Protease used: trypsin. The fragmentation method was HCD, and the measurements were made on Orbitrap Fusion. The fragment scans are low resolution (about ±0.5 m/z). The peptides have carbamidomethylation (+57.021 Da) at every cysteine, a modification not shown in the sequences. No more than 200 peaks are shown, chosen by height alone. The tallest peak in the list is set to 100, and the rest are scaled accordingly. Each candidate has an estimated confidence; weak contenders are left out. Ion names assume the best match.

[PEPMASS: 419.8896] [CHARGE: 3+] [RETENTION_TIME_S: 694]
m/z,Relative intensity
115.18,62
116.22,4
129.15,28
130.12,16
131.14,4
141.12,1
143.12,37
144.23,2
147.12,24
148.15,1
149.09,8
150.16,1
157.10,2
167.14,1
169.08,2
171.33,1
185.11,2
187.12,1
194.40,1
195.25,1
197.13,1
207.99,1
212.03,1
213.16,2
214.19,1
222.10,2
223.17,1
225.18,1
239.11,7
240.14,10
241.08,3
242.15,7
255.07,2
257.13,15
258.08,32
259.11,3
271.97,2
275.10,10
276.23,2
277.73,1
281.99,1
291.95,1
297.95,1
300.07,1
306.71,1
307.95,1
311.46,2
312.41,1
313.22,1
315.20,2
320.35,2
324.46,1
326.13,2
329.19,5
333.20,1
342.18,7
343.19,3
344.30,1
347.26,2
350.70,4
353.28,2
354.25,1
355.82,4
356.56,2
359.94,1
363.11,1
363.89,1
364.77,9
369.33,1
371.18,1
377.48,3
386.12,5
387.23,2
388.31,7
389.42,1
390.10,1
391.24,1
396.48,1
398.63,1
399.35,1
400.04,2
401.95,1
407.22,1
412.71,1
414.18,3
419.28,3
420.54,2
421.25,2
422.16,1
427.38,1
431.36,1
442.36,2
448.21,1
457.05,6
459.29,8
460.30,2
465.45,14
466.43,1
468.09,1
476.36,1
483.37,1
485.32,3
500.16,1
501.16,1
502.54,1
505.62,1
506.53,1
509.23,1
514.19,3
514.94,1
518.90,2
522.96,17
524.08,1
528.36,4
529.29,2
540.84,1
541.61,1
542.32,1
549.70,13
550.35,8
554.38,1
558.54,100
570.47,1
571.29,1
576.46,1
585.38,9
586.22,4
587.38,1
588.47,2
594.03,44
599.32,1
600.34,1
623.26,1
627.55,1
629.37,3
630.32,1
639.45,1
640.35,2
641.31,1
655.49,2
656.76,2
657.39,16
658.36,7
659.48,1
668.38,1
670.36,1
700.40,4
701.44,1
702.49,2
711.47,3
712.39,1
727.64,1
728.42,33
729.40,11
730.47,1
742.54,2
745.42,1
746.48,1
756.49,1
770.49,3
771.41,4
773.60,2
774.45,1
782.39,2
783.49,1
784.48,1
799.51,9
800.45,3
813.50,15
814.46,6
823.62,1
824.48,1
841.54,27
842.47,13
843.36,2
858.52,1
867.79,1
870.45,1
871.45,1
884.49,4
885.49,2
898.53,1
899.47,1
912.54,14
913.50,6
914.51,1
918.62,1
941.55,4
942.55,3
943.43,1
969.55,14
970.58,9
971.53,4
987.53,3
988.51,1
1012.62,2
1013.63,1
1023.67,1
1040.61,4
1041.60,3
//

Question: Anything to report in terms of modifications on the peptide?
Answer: No reportable modification.

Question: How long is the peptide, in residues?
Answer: Length: 12 residues.

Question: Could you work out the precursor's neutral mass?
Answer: It comes to 1256.647 Da, via (m/z − 1.00728) × 3.

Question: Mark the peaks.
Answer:
558.54 → y10^2+
115.18 → a2
594.03 → y11^2+
143.12 → b2
258.08 → y2-NH3
129.15 → y1-H2O
147.12 → y1
522.96 → y9^2+
257.13 → y2-H2O
465.45 → y8^2+
912.54 → y8-NH3
275.10 → y2
799.51 → b8
459.29 → y4
388.31 → y3
913.50 → y8-NH3 13C
329.19 → b4
800.45 → b8 13C
485.32 → b5
588.47 → y5
460.30 → y4 13C
389.42 → y3 13C

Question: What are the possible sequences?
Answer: AAADRANEALQK - 0.99

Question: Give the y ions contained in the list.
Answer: y1, y2, y3, y4, y5, y8, y9, y10 and y11.

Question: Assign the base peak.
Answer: The peak at m/z 558.54 comes from y10^2+, that is, the last 10 residues (ADRANEALQK), charge 2+.

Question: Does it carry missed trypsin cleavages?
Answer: 1 altogether: after R5.